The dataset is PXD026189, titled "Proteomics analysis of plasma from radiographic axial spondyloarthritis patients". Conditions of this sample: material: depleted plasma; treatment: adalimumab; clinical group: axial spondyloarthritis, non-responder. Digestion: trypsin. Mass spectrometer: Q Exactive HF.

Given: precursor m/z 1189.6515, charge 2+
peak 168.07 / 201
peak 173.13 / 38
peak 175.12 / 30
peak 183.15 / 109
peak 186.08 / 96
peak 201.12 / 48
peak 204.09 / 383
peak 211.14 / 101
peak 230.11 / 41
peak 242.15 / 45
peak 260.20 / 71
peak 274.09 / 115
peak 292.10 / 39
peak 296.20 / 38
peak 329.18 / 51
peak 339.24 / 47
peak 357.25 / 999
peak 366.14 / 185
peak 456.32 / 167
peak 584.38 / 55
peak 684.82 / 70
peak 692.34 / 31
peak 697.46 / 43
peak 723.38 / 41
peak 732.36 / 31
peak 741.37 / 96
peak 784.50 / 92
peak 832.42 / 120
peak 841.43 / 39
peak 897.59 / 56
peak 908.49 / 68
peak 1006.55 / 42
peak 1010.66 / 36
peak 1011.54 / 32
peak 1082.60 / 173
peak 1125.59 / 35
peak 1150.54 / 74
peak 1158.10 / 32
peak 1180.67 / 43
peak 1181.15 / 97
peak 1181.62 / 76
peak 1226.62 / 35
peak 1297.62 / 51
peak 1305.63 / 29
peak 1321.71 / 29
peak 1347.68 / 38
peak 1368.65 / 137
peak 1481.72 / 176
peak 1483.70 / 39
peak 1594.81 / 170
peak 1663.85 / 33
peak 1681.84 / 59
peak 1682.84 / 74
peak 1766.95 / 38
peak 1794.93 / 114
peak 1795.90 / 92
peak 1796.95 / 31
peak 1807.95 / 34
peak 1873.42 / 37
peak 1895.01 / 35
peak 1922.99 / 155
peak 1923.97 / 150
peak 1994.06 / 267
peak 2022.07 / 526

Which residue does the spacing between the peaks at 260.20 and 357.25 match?
Observed difference: 97.05. Matching residue: proline (P). Residue mass: 97.05.

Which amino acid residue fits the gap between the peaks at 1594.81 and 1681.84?
Gap of 87.03 observed, consistent with residue mass 87.03 for serine (S).

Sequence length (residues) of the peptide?
21 residues.

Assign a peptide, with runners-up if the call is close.
VDFTLSSERDFALLSLQVPLK
How sure: confident, 99%

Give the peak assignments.
- int LS-CO, 173.13
- int PL-CO, 183.15
- int LS, 201.12
- int PL, 211.14
- int LQ, 242.15
- y2+, 260.20
- int SLQ, 329.18
- y3-H2O+, 339.24
- y3+, 357.25
- y4+, 456.32
- y5+, 584.38
- b12++, 684.82
- y6+, 697.46
- b7-H2O+, 732.36
- b13++, 741.37
- y7+, 784.50
- b15-H2O++, 832.42
- b15++, 841.43
- y8+, 897.59
- y9+, 1010.66
- b18++, 1011.54
- y19++, 1082.60
- b10+, 1150.54
- p-NH3++, 1181.15
- b11+, 1297.62
- b12+, 1368.65
- b13+, 1481.72
- b14+, 1594.81
- b15-H2O+, 1663.85
- b15+, 1681.84
- b15+ iso1, 1682.84
- b16+, 1794.93
- b17+, 1922.99
- a18+, 1994.06
- b18+, 2022.07

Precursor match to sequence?
The theoretical value, m/z 1189.6519, yields a relative error of -0.4 ppm.

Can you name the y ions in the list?
y2, y3, y4, y5, y6, y7, y8, y9 and y19.